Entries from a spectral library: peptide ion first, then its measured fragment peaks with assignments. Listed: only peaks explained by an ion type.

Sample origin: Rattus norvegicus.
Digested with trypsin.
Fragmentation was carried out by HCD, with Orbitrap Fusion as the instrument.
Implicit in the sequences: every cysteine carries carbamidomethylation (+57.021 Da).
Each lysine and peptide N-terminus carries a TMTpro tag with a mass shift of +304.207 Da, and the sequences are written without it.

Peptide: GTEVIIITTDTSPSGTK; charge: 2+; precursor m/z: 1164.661
305.215/155 whole tag,
362.236/152 b1,
451.320/407 y1,
463.284/151 b2,
552.366/158 y2,
564.331/104 a3,
592.326/675 b3,
609.388/238 y3,
663.398/264 a4,
691.394/919 b4,
696.422/62 y4,
776.483/122 a5,
793.473/804 y5,
804.478/1000 b5,
880.505/166 y6,
889.566/62 a6,
917.562/798 b6,
981.550/254 y7,
1030.644/286 b7,
1096.583/66 y8,
1131.693/70 b8,
1197.627/82 y9,
1298.673/236 y10,
1347.767/110 b10,
1411.753/116 y11,
1524.845/69 y12
Certainty: very high

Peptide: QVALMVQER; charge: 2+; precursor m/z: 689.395
158.092/141 y1-NH3,
175.119/1000 y1,
284.197/74 VAL internal,
287.135/146 y2-NH3,
304.161/109 y2,
305.214/400 whole tag,
316.169/86 ALM internal,
359.174/88 MVQ internal,
405.278/157 a1,
415.193/178 y3-NH3,
415.237/96 VALM internal,
432.220/180 y3,
433.273/727 b1,
504.347/72 a2,
531.288/142 y4,
532.341/402 b2,
603.378/714 b3,
662.329/171 y5,
716.462/778 b4,
775.413/165 y6,
819.506/70 a5,
846.450/348 y7,
847.502/465 b5,
945.518/359 y8,
946.572/144 b6
Certainty: very high

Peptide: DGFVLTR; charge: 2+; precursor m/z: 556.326
120.081/61 immonium F,
157.108/21 y1-H2O,
158.092/99 y1-NH3,
175.119/603 y1,
187.144/26 LT-CO internal,
205.097/26 GF internal,
215.139/49 LT internal,
259.140/156 y2-NH3,
276.166/74 y2,
304.165/87 GFV internal,
305.214/47 whole tag,
372.224/70 y3-NH3,
389.251/64 y3,
417.249/21 GFVL internal,
420.241/155 b1,
471.292/20 y4-NH3,
477.262/96 b2,
488.319/30 y4,
547.319/32 p-H2O++,
596.336/70 a3,
624.331/341 b3,
674.398/32 y6-H2O,
692.409/1000 y6,
695.404/53 a4,
723.399/336 b4,
836.484/82 b5
Certainty: very high